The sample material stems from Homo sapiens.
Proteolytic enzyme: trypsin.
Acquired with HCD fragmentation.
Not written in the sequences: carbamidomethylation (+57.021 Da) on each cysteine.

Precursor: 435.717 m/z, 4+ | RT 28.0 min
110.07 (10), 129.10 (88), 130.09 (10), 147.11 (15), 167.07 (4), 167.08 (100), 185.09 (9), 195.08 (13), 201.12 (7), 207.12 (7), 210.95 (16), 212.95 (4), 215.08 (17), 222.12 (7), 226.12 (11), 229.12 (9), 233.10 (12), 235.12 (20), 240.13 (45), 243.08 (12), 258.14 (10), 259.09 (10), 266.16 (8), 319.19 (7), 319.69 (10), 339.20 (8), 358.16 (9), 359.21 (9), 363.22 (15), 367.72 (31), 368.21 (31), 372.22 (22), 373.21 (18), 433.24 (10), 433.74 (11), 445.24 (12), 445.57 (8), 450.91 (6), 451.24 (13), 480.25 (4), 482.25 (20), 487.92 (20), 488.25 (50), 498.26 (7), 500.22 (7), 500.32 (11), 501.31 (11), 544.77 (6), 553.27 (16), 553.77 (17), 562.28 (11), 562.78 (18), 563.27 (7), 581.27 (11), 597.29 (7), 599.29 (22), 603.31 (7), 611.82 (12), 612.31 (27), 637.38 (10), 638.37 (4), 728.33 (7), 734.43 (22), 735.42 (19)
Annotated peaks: 147.11 -> y1, 372.22 -> y3, 500.32 -> y4, 637.38 -> y5, 319.19 -> y5^2+, 734.43 -> y6, 367.72 -> y6^2+, 433.24 -> y7^2+, 562.28 -> y9^2+, 611.82 -> y10^2+, 450.91 -> y11^3+, 129.10 -> y1-H2O, 130.09 -> y1-NH3, 258.14 -> y2-NH3, 359.21 -> y6-NH3^2+, 553.27 -> y9-H2O^2+, 553.77 -> y9-NH3^2+, 603.31 -> y10-NH3^2+, 243.08 -> b2-H2O, 500.22 -> b4-H2O, 599.29 -> b5-H2O, 728.33 -> b6-H2O, 233.10 -> a2, 358.16 -> internal VEE, 363.22 -> internal PHK, 488.25 -> internal MEKV, 110.07 -> imm. H
Candidate: EMEKVEEMPHKPQK
Confidence in the match: very high, 99%
Could also be: -
Modified residues: none
Molecular formula: C74H122N20O24S2
Share of listed intensity explained: 45%
Protein match: Origin recognition complex subunit 6 (ORC6, Q9Y5N6)
Measured neutral mass: 1738.839 Da